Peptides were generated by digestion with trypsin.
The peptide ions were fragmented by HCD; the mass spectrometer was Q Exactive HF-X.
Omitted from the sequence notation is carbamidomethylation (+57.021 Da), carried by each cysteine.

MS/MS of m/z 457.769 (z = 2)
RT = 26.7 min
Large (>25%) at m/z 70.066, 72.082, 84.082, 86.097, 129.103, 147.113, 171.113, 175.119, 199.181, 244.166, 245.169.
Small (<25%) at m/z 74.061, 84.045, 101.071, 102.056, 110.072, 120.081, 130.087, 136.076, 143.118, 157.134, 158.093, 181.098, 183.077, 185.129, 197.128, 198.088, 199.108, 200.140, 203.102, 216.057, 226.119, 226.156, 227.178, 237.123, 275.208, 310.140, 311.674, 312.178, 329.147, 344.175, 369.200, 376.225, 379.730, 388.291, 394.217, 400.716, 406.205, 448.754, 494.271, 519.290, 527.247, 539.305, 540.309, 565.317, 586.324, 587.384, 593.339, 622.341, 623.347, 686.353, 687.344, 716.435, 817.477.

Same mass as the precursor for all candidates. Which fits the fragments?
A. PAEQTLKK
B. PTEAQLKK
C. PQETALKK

The answer is B, PTEAQLKK.

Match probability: 99%
Peak assignments: 70.066 -> Imm-P, 74.061 -> Imm-T, 84.045 -> Imm-E-H2O, 84.082 -> Imm-K-NH3, 86.097 -> Imm-L/I, 101.071 -> Imm-Q, 102.056 -> Imm-E, 129.103 -> y1-H2O, 130.087 -> y1-NH3, 147.113 -> y1, 171.113 -> a2, 181.098 -> b2-H2O, 199.108 -> b2, 275.208 -> y2, 310.140 -> b3-H2O, 329.147 -> int. EAQ, 388.291 -> y3, 527.247 -> b5, 587.384 -> y5, 716.435 -> y6, 817.477 -> y7